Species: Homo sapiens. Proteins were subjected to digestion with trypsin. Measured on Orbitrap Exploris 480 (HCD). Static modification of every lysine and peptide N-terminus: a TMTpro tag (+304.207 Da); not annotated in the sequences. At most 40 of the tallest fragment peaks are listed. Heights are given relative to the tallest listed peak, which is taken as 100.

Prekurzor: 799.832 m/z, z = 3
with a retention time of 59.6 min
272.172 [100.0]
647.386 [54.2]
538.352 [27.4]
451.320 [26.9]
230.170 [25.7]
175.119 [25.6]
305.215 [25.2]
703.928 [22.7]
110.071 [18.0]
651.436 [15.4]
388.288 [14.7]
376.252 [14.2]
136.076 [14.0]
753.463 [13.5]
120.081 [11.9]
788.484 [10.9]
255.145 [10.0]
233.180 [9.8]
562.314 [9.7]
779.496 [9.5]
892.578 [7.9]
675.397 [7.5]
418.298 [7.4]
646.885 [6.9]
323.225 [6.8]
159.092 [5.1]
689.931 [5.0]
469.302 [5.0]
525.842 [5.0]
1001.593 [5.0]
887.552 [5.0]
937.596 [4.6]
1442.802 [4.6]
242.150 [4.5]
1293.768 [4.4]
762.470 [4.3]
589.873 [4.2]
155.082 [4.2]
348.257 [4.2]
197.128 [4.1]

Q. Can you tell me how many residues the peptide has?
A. A total of 14 residues.

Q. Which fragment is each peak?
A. 647.386 b7²⁺ | 538.352 y2 | 451.320 y1 | 305.215 cleaved tag | 703.928 b8²⁺ | 651.436 y3 | 376.252 b1 | 753.463 b9²⁺ | 779.496 y4 | 892.578 y5 | 469.302 b3²⁺ | 525.842 b4²⁺ | 937.596 b3 | 242.150 int(IGA) | 1293.768 b7 | 762.470 y4-NH3 | 589.873 b6²⁺ | 348.257 a1

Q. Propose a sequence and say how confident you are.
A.
1. AKEIGADLVLQISK 99%

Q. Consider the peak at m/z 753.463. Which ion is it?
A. m/z 753.463, ion b9²⁺, the first 9 residues (AKEIGADLV), charge 2+.

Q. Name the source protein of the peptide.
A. Sorbitol dehydrogenase (SORD, Q00796), residues 213 to 226.